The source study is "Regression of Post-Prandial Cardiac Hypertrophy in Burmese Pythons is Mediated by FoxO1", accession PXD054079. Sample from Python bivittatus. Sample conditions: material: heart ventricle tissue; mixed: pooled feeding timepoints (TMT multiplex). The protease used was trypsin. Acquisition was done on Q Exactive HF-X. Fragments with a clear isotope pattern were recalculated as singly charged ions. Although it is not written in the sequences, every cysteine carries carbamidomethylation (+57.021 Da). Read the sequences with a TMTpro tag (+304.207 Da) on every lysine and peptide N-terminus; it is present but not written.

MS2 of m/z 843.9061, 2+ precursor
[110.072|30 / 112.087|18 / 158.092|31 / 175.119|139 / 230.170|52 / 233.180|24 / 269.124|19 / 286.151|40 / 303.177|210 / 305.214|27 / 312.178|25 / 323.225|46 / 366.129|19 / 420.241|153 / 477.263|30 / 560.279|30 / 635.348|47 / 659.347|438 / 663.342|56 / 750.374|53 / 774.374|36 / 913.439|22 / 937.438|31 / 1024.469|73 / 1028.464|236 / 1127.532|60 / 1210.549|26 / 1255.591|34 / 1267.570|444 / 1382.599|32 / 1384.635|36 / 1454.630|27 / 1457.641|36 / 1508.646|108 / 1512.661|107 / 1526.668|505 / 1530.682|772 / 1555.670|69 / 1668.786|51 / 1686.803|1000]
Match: N(deam)GWSYDVQEQR
Confidence: 99%
Modifications: deamidation on N1; Elemental formula: C67[13C]7H108N18[15N]2O25; Calculated mass: 1685.7970 Da; Share of listed intensity explained: 63%; Cleavages seen: 10 of 10; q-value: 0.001; Protein: NADH dehydrogenase [ubiquinone] iron-sulfur protein 4, mitochondrial (NDUFS4, A0A9F2R251); Location: 149-159; Taxon: Python bivittatus; Neutral mass: 1685.798 Da
Fragment matches: 112.087 [imm R-NH3]; 158.092 [y1-NH3+]; 175.119 [y1+]; 286.151 [y2-NH3+]; 303.177 [y2+]; 305.214 [tag ion]; 366.129 [internal SYD]; 420.241 [b1+]; 477.263 [b2+]; 560.279 [y4+]; 635.348 [a3+]; 659.347 [y5+]; 663.342 [b3+]; 750.374 [b4+]; 774.374 [y6+]; 913.439 [b5+]; 937.438 [y7+]; 1024.469 [y8+]; 1028.464 [b6+]; 1127.532 [b7+]; 1210.549 [y9+]; 1255.591 [b8+]; 1267.570 [y10+]; 1384.635 [b9+]; 1686.803 [p+]